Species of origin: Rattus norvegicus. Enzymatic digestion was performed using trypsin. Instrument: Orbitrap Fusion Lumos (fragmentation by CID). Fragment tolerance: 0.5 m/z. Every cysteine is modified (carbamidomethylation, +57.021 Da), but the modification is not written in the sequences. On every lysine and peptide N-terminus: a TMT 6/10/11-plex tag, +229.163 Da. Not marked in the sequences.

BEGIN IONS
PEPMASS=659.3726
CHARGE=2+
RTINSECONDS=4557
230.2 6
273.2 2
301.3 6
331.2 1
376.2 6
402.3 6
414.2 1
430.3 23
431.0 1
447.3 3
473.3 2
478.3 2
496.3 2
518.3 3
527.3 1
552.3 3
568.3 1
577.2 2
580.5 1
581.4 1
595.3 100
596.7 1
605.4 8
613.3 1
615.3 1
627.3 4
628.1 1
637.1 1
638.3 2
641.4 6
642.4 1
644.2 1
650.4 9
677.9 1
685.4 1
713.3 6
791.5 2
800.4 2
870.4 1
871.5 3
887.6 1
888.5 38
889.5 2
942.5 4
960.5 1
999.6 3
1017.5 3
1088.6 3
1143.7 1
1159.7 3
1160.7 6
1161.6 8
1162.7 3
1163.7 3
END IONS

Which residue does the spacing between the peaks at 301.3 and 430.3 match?
A gap of 129.0 fits glutamate (E), residue mass 129.0.

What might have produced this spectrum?
#1 AEPGESAAK 0.99

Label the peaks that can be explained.
m/z 273.2: a1+
m/z 301.3: b1+
m/z 376.2: y1+
m/z 402.3: a2+
m/z 430.3: b2+
m/z 447.3: y2+
m/z 518.3: y3+
m/z 605.4: y4+
m/z 650.4: prec-H2O++
m/z 713.3: b5+
m/z 800.4: b6+
m/z 888.5: y7+
m/z 889.5: y7+ iso1
m/z 942.5: b8+
m/z 999.6: y8-H2O+
m/z 1017.5: y8+

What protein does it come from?
F-box only protein 7 (Fbxo7, Q68FS3), residues 288 to 296.

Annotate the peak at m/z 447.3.
Peak at m/z 447.3, assigned y2+: the last 2 residues (AK), charge 1+.